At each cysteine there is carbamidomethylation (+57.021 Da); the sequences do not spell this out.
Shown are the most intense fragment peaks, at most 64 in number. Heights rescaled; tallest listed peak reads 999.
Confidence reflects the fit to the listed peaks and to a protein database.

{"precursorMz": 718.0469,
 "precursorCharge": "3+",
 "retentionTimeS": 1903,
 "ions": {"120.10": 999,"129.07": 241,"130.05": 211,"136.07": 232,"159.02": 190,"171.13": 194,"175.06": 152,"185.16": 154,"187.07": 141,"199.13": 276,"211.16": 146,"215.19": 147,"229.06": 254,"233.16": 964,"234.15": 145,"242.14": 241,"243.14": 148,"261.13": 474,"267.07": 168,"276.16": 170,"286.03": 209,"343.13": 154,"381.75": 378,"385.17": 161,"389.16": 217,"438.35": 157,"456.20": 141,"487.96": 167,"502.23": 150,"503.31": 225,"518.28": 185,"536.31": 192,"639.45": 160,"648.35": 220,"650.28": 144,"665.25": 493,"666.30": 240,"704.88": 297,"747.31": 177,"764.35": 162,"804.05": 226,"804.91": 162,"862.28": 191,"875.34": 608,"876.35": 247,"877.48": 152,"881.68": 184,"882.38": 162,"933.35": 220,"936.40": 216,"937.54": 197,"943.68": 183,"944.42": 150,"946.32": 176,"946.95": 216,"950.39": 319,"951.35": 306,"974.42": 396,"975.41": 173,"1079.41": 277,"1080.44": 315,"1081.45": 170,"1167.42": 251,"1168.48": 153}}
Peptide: FLEGVVVLQSFADEDSLKR (confidence 0.99)
Error: -1.1 ppm | Matched intensity: 35% | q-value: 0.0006 | Observed mass: 2151.119 Da | Order taken from the database: F1-L2, G4-V5, E14-D15, S16-K18
Peak identities:
175.06 → y(1)
503.31 → y(4)
747.31 → y(6)
862.28 → y(7)
933.35 → y(8)
1080.44 → y(9)
1167.42 → y(10)
648.35 → y(11)^2
704.88 → y(12)^2
804.05 → y(14)^2
882.38 → y(16)^2
946.95 → y(17)^2
261.13 → b(2)
233.16 → a(2)
120.10 → F immonium
1081.45 → y(9) M+1
1168.48 → y(10) M+1

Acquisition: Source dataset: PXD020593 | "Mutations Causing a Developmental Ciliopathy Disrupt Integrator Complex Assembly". Species in the dataset: Drosophila melanogaster and Homo sapiens. The digestion used trypsin. Spectra were acquired on Orbitrap Fusion. Fragment tolerance: 0.5 m/z.